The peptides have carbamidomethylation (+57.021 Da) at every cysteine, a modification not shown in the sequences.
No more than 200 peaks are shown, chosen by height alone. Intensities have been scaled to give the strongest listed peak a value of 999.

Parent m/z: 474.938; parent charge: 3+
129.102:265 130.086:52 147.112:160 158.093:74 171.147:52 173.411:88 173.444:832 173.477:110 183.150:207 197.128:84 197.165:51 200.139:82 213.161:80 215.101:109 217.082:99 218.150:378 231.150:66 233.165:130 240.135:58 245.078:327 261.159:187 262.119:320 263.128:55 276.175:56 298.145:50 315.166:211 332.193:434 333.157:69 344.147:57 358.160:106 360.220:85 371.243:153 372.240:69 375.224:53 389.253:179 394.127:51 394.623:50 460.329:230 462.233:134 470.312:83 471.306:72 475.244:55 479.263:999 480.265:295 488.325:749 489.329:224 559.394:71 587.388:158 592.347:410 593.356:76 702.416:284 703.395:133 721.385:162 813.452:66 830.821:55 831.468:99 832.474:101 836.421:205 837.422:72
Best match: KFLVVDEIFNAK (near certain, 99%)
Modifications: none; Formula: C68H107N15O18; Share of listed intensity explained: 78%; Bonds covered: 10 of 11; Protein's organism: Fusobacterium nucleatum; Precursor neutral mass: 1421.792 Da
Fragment assignments: 479.263: y4, 488.325: b4, 332.193: y3, 592.347: y5, 218.150: y2, 245.078: int(DE), 262.119: int(FN), 480.265: y4 13C, 702.416: b6, 129.102: y1-H2O, 460.329: a4, 489.329: b4 13C, 315.166: y3-NH3, 836.421: y7, 261.159: int(FL), 389.253: b3, 721.385: y6, 147.112: y1, 587.388: b5, 371.243: b3-H2O, 462.233: y4-NH3, 233.165: int(FL-CO), 215.101: int(VD), 358.160: int(DEI), 832.474: b7 13C, 831.468: b7, 217.082: int(DE-CO), 470.312: b4-H2O, 200.139: y2-H2O, 213.161: int(LV), 471.306: b4-NH3, 837.422: y7 13C, 559.394: a5, 333.157: int(FNA), 813.452: b7-H2O, 240.135: y4 2+, 344.147: int(VDE), 276.175: b2, 130.086: y1-NH3

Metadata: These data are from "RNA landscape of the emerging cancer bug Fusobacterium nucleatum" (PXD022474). Sample: Fusobacterium nucleatum subsp. nucleatum ATCC 23726. The study maps the RNA landscape of Fusobacterium nucleatum and tests the regulatory sRNA FoxI by proteomics. Total protein or outer membrane fractions were analysed from bacteria carrying an empty vector, a FoxI overexpression plasmid, or a plasmid expressing the mutant FoxI-3C, with a gel region of interest analysed. Recorded for this sample: strain: ATCC 23726. Proteins were cut into peptides with trypsin. Recorded with HCD fragmentation (instrument: Orbitrap Fusion).